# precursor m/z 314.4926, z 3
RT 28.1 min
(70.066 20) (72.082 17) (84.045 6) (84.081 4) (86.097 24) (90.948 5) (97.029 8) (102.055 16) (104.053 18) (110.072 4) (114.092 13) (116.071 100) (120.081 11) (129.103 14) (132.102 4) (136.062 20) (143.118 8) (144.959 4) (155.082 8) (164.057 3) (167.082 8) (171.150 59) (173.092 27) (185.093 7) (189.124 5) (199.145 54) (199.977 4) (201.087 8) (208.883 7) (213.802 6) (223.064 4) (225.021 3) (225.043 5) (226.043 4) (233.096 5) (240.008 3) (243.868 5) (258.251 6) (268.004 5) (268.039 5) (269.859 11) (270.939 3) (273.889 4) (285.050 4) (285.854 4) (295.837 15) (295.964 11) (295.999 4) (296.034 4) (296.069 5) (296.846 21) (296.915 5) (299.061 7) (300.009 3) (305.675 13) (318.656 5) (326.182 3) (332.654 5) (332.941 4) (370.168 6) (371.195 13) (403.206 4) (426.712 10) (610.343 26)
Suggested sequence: AEMGARHGL
Estimated confidence: 0.99
PTMs: none
Elemental formula: C38H64N14O12S
Error: +1.2 ppm
Intensity explained: 26%
Source protein: Valine--tRNA ligase, mitochondrial (VARS2, Q5ST30)
Protein positions: 402-410
Protein's organism: Homo sapiens
Stretches of unproven order: A1-E2, G4-R6
Labelled peaks: 173.09 = a_2+; 610.34 = y_6+; 86.10 = imm(L/I); 104.05 = imm(M); 102.06 = imm(E); 114.09 = y_1-H2O+; 305.68 = y_6++; 371.20 = y_7++; 426.71 = y_8-H2O++; 201.09 = b_2+; 84.05 = imm(E-H2O); 189.12 = y_2+; 110.07 = imm(H); 132.10 = y_1+; 326.18 = y_3+

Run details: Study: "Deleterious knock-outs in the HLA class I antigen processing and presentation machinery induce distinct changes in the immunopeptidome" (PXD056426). Sample: Homo sapiens. Conditions of this sample: strain: HAP1; material: cultured cells; extract: HLA class I immunopeptides (W6/32 immunoprecipitation). No protease was added before measurement. Mass spectrometer: Q Exactive HF. Fragmentation method: HCD.